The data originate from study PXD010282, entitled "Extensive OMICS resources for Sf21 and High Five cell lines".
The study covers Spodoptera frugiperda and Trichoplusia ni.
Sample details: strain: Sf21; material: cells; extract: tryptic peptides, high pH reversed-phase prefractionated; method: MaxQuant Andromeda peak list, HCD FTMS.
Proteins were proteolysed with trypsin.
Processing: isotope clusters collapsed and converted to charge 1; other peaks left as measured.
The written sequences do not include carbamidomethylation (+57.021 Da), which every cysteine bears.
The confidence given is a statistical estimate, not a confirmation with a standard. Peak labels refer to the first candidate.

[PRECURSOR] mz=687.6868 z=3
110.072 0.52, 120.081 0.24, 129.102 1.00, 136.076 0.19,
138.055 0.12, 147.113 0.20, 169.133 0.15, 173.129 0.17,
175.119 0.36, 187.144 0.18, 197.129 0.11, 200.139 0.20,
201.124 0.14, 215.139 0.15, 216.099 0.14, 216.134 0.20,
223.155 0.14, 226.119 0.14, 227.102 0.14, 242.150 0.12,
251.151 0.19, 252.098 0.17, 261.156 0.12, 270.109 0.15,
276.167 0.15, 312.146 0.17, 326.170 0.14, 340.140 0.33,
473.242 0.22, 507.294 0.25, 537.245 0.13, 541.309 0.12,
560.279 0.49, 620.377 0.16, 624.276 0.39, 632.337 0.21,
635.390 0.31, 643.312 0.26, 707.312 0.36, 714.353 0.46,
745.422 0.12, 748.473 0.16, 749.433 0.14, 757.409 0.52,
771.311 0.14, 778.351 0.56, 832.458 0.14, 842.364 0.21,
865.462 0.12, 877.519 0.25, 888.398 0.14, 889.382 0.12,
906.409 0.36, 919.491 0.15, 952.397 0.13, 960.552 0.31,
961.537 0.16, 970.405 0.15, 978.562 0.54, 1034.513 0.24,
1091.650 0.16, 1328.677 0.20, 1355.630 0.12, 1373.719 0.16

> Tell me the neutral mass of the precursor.
2060.039 Da; that is (m/z − 1.00728) times 3.

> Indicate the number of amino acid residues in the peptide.
18 residues in total.

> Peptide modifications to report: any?
Yes, record oxidation on M13 and oxidation on M17.

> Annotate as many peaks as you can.
175.119 is y1; 507.294 is internal PPQAI; 537.245 is y4; 560.279 is y5-CH4SO; 620.377 is internal PPQAII; 624.276 is y5; 635.390 is b6; 707.312 is y6-CH4SO; 748.473 is b7; 771.311 is y6; 778.351 is y7-CH4SO; 842.364 is y7; 877.519 is b8; 906.409 is y8-CH4SO; 952.397 is y8-H2O; 960.552 is b9-H2O; 961.537 is b9-NH3; 970.405 is y8; 978.562 is b9; 1091.650 is b10

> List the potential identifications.
- KPPQAIIETLQAM(ox)SSQM(ox)R: 0.99

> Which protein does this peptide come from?
Integrator complex subunit 1 isoform X1 (LOC118275732, A0A9R0EVC6, Spodoptera frugiperda), residues 779 to 796.

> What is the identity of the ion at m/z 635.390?
The ion observed at m/z 635.390 is b6. It represents the first 6 residues (KPPQAI), charge 1+.

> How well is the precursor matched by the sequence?
The calculated m/z comes out at 687.6871, for an error of -0.4 ppm.